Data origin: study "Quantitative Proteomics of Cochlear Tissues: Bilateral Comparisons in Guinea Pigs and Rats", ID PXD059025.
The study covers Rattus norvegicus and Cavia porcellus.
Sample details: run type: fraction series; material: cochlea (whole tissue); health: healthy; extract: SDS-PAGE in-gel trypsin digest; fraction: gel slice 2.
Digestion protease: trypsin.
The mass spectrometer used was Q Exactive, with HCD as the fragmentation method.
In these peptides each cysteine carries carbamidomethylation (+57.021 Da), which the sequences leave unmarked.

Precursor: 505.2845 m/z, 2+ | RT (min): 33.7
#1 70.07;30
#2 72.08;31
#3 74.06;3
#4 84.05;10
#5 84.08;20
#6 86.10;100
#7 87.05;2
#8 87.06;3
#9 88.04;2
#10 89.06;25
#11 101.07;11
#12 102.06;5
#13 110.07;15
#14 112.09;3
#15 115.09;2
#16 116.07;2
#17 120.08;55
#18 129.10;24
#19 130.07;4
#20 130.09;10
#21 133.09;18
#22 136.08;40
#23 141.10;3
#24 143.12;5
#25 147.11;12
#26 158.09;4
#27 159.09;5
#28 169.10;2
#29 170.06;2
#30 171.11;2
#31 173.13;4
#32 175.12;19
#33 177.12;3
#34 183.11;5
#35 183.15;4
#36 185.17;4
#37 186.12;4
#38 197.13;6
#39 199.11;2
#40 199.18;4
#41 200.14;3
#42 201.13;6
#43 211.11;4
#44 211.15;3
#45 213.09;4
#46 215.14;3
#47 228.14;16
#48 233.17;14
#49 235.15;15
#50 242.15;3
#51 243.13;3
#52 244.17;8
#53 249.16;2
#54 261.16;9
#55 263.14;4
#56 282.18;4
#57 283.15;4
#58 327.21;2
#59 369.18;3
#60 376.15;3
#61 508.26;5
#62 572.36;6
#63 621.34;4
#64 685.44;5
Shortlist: {"LFQLGFER": 0.95}
PTMs: none; Monoisotopic mass: 1008.5393 Da; Mass error: +15.0 ppm; Neutral mass: 1008.554 Da
Fragment ions: 175.12 is y1, 508.26 is y4, 621.34 is y5, 261.16 is b2, 158.09 is y1-NH3, 233.17 is a2, 84.05 is E-H2O immonium, 86.10 is L/I immonium, 101.07 is Q immonium, 102.06 is E immonium, 112.09 is R-NH3 immonium, 120.08 is F immonium